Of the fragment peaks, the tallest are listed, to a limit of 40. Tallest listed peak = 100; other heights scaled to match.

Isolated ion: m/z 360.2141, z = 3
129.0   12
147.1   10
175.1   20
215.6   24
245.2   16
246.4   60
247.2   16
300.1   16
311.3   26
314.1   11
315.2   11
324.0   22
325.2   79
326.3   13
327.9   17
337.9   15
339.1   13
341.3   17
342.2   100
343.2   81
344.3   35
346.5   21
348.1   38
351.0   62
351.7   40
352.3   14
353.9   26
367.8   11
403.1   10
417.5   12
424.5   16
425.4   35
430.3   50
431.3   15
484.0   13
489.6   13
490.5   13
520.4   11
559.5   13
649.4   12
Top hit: VRTYEAIVK (confidence 98%)
Mods: none; Calculated monoisotopic mass: 1077.6182 Da; Backbone bonds with an ion: 4 of 8; Taxon: Clostridioides difficile
What each peak is: 325.2 (b5²⁺), 246.4 (y2), 430.3 (y4), 351.7 (b6-H2O²⁺), 215.6 (y4²⁺), 341.3 (y3-H2O), 431.3 (y4 M+1), 559.5 (y5), 417.5 (b7²⁺), 649.4 (b5), 520.4 (b4), 147.1 (y1)

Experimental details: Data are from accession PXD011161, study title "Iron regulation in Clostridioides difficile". The sample derives from Clostridioides difficile 050-P50-2011. The sample: material: cells (cytoplasmic proteome); genotype: wild type; treatment: low iron; dose: 0.2 µM iron; time: exponential growth phase; medium: Clostridium difficile minimal medium (CDMM). The protease used was trypsin. Peptides were fragmented with CID and the spectra were recorded on LTQ Orbitrap Elite. Low-resolution MS/MS; allow 0.5 m/z on fragment masses.